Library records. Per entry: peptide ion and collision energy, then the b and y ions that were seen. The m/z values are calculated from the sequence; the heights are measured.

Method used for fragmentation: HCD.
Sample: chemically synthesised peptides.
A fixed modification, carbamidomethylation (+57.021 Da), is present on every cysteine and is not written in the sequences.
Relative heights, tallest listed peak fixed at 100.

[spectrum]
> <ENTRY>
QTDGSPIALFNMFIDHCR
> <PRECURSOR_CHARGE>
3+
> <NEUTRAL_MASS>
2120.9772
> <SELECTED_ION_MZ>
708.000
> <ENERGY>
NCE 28
MZ,intensity,label
817.403,100,y13 2+
712.334,40,y11 2+
847.388,22,y6
587.235,18,y4
946.943,18,y16 2+
700.320,17,y5
1092.471,15,y8
620.273,14,y9 2+
676.816,13,y10 2+
1239.540,12,y9
889.429,11,y15 2+
768.876,9,y12 2+
978.428,9,y7
860.919,7,y14 2+
997.467,7,y17 2+
230.114,6,b2
335.150,6,y2
546.739,6,y8 2+
175.119,5,y1
424.198,5,y6 2+
472.209,5,y3
236.608,4,y3 2+
350.663,4,y5 2+
770.368,4,b8
1423.661,4,y11
489.718,3,y7 2+
1352.624,3,y10
489.194,2,b5
883.452,2,b9

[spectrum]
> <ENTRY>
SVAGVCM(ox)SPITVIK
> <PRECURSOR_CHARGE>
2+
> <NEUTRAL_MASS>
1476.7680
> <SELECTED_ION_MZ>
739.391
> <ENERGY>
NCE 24
MZ,intensity,label
646.341,100,y12 2+
1064.548,54,y9
532.778,40,y9 2+
187.108,23,b2
315.166,22,b4
610.823,22,y11 2+
260.197,21,y2
757.482,17,y7
414.235,15,b5
904.517,15,y8
147.113,14,y1
1220.638,14,y11
460.313,13,y4
670.450,13,y6
258.145,12,b3
582.312,10,y10 2+
1291.675,9,y12
359.265,8,y3
1163.616,5,y10
574.265,3,b6
721.301,3,b7
808.333,3,b8
1018.470,3,b10
1218.586,3,b12
695.875,2,y13 2+
1119.517,2,b11
1331.670,2,b13

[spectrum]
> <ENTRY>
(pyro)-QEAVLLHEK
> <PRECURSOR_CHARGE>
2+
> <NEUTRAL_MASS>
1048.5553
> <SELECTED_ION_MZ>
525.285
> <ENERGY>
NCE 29
MZ,intensity,label
639.382,100,y5
526.298,54,y4
411.187,42,b4
413.214,34,y3
312.119,25,b3
524.271,15,b5
369.729,14,y6 2+
405.248,14,y7 2+
738.451,14,y6
276.155,12,y2
774.414,8,b7
809.488,8,y7
241.082,7,b2
147.113,6,y1
387.711,6,b7 2+
637.356,4,b6
903.457,4,b8
320.195,3,y5 2+

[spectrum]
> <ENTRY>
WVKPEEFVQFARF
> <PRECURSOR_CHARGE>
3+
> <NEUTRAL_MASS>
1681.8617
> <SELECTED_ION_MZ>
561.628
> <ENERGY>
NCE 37
MZ,intensity,label
668.352,100,y5
540.293,53,y4
767.420,45,y6
393.224,35,y3
166.086,26,y1
769.388,26,b6
458.732,15,b7 2+
640.345,14,b5
916.456,14,b7
914.488,13,y7
385.198,10,b6 2+
414.250,10,b3
286.155,8,b2
322.187,7,y2
508.266,5,b8 2+
1015.525,4,b8
1043.531,3,y8
572.295,2,b9 2+

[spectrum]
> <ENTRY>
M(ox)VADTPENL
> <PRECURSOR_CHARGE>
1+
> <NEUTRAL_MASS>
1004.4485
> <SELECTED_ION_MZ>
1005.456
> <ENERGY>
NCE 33
MZ,intensity,label
472.240,100,y4
247.111,40,b2
318.148,39,b3
433.175,26,b4
534.223,24,b5
246.145,22,y2
573.288,11,y5

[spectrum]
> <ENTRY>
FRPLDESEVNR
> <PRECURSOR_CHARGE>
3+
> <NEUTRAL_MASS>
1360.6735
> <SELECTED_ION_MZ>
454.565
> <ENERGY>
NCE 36
MZ,intensity,label
629.341,100,b5
388.230,99,y3
604.305,59,y5
517.273,53,y4
289.162,51,y2
304.177,50,b2
175.119,48,y1
758.383,25,b6
514.314,20,b4
733.348,9,y6
401.230,5,b3
845.415,5,b7
974.458,5,b8
848.374,4,y7
315.174,2,b5 2+
379.695,2,b6 2+

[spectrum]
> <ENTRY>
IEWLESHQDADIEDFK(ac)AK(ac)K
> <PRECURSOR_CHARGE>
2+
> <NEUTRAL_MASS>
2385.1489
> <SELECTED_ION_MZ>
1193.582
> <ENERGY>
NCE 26
MZ,intensity,label
1072.518,100,y17 2+
1138.516,69,b9
317.218,67,y2
705.429,62,y5
814.899,57,y13 2+
429.213,56,b3
1023.489,55,b8
388.255,52,y3
1324.580,52,b11
979.479,31,y16 2+
858.415,30,y14 2+
1363.674,30,y11
1491.733,29,y12
922.937,24,y15 2+
1062.583,23,y8
1177.610,23,y9
1248.647,23,y10
1628.792,23,y13
1681.734,21,b14
1715.823,21,y14
1209.553,20,b10
949.499,19,y7

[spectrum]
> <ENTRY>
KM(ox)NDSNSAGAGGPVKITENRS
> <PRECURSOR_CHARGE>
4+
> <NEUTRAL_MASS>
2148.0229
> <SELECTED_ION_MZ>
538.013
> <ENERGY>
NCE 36
MZ,intensity,label
643.347,100,y13 2+
579.317,53,y11 2+
606.284,21,y5
614.836,19,y12 2+
719.368,19,y6
678.865,17,y14 2+
397.161,16,b7 2+
376.194,12,y3
522.296,12,y9 2+
550.807,12,y10 2+
847.463,10,y7
706.282,9,b6
106.050,8,y1
424.235,7,y7 2+
722.381,7,y15 2+
592.240,6,b5
793.315,6,b7
316.182,3,y8 3+
348.533,3,y9 3+
276.138,2,b2
353.645,2,b6 2+
390.181,2,b3
461.190,2,b9 2+
921.373,2,b9
946.532,2,y8
1043.584,2,y9
296.623,1,b5 2+
473.769,1,y8 2+

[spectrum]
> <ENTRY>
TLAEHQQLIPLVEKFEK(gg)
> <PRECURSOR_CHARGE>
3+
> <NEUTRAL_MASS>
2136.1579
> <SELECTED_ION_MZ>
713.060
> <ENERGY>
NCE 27
MZ,intensity,label
1103.609,100,y8
921.479,81,b8
552.308,76,y8 2+
1034.563,48,b9
893.473,38,y6
808.395,35,b7
447.240,26,y6 2+
461.243,26,b8 2+
404.701,23,b7 2+
794.404,19,y5
1006.557,15,y7
261.156,12,y1
665.362,11,y4
215.139,10,b2
503.782,8,y7 2+
680.336,7,b6
537.267,5,y3
333.184,4,y4 2+
517.785,4,b9 2+
390.198,3,y2
566.311,3,b10 2+
1018.562,2,y16 2+
1216.694,2,y9
286.176,1,b3
608.850,1,y9 2+

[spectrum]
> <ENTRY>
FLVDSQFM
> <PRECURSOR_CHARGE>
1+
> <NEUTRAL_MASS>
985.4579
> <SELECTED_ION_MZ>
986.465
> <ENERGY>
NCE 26
MZ,intensity,label
690.346,100,b6
837.414,86,b7
261.160,81,b2
475.255,67,b4
562.287,37,b5
297.127,31,y2
360.228,31,b3
425.185,27,y3
726.313,23,y6
627.244,17,y5
150.058,15,y1
512.217,15,y4
839.397,4,y7

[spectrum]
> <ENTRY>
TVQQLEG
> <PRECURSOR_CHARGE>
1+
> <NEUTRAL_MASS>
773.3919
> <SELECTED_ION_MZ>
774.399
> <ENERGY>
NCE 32
MZ,intensity,label
457.241,100,b4
329.182,99,b3
201.123,61,b2
570.325,47,b5
446.225,17,y4
574.283,13,y5
205.082,12,y2

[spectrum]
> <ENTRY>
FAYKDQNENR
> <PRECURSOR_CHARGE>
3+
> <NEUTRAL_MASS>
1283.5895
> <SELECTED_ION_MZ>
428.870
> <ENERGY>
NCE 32
MZ,intensity,label
775.333,100,y6
452.218,56,y7 2+
533.749,36,y8 2+
660.306,29,y5
569.268,27,y9 2+
903.428,25,y7
289.162,20,y2
532.247,16,y4
219.113,11,b2
418.204,11,y3
175.119,7,y1